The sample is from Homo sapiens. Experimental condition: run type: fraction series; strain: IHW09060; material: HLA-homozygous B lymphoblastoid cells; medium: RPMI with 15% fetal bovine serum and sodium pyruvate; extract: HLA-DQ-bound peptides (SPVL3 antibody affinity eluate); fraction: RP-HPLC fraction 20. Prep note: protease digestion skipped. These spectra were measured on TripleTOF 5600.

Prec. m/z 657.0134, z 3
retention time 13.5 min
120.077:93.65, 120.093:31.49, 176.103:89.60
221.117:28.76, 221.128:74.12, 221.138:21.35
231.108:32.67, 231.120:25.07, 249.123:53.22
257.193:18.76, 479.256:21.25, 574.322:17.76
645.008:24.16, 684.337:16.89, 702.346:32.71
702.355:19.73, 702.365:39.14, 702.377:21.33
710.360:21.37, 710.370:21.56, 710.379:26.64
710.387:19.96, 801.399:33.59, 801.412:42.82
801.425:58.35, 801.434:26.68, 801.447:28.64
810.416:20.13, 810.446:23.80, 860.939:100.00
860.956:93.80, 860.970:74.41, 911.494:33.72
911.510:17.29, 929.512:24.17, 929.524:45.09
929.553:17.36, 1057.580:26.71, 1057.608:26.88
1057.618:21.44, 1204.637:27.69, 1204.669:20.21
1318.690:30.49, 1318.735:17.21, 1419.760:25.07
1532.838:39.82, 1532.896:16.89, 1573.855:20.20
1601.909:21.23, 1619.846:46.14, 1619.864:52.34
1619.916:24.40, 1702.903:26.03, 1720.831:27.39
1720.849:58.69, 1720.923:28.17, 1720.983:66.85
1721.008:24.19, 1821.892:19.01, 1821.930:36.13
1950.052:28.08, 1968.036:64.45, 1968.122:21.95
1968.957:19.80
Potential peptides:
- FTTSLTNFQKVQRQAAE | 0.99
Modified residues: none | Chemical formula: C86H137N25O28 | Calculated monoisotopic mass: 1968.0065 Da | Precursor mass error: +6.0 ppm | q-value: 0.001 | Protein: Syntaxin-7 (STX7, O15400) | Organism: Homo sapiens | Observed mass: 1968.018 Da | Residues the ladder does not order: F1-T2, Q12-A16
What each peak is:
* 702.36 = y6
* 801.43 = y7
* 929.51 = y8
* 1057.58 = y9
* 1204.64 = y10
* 1318.69 = y11
* 1419.76 = y12
* 710.37 = y12^2
* 1532.84 = y13
* 1619.85 = y14
* 810.42 = y14^2
* 1720.92 = y15
* 860.96 = y15^2
* 249.12 = b2
* 1821.93 = b16
* 911.49 = b16^2
* 684.34 = y6-H2O
* 911.51 = y8-H2O
* 1702.90 = y15-H2O
* 231.11 = b2-H2O
* 120.08 = a1
* 221.13 = a2